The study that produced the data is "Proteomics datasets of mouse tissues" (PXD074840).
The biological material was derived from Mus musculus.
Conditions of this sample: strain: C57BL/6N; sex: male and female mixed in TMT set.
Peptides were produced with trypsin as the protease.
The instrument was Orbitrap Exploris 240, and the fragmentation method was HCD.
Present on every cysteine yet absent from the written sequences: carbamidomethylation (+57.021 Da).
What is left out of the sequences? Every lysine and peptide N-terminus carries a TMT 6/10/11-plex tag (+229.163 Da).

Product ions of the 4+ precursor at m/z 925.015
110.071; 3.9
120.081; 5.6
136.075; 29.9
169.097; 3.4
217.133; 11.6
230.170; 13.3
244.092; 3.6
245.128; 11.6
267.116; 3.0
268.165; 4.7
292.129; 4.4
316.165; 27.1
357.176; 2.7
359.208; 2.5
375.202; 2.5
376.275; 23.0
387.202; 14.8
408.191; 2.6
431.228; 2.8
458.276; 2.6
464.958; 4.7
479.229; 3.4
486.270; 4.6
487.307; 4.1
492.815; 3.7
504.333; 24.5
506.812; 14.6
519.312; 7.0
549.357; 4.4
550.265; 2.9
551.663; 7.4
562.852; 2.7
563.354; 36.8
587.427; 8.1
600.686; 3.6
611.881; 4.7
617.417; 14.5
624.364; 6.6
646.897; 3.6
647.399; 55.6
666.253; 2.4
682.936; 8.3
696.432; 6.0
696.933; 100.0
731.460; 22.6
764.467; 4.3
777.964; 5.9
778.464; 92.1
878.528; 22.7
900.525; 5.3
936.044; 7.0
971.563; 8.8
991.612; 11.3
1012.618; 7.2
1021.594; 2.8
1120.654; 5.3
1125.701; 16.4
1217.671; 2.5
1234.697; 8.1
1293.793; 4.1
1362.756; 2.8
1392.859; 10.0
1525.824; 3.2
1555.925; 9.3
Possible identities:
- KPEAQLPAVYPFAAVMYQNELFNLQK 99%
Modifications: only the fixed ones; Elemental formula: C165[13C]12H273N36[15N]3O44S; Calculated mass: 3696.0358 Da; Explained intensity: 88%; From protein: Ras GTPase-activating-like protein IQGAP2 (Iqgap2, Q3UQ44); Location: 328-353; Order not shown by the fragments: P2-Q5, P11-F12, V15-M16
Fragment ions:
ion	m/z
y1	376.275
y2	504.333
y3	617.417
y4	731.460
y5	878.528
y6	991.612
y7	1120.654
y8	1234.697
y9	1362.756
y10	1525.824
b1	587.427
b5	1012.618
b5^2	506.812
b6	1125.701
b6^2	563.354
b7^2	611.881
b8	1293.793
b8^2	647.399
b9	1392.859
b9^2	696.933
b10	1555.925
b10^2	778.464
b12^2	900.525
b13^2	936.044
b14^2	971.563
y2-NH3	487.307
y8-NH3	1217.671
int PA	169.097
int PF-CO	217.133
int NE	244.092
int PF	245.128
int PAV	268.165
int YQ	292.129
int PFA	316.165
int NEL	357.176
int LFN	375.202
int PFAA	387.202
int YPF	408.191
int PAVY	431.228
int YPFA	479.229
int PFAAV	486.270
imm F	120.081
imm Y	136.075
tag ion	230.170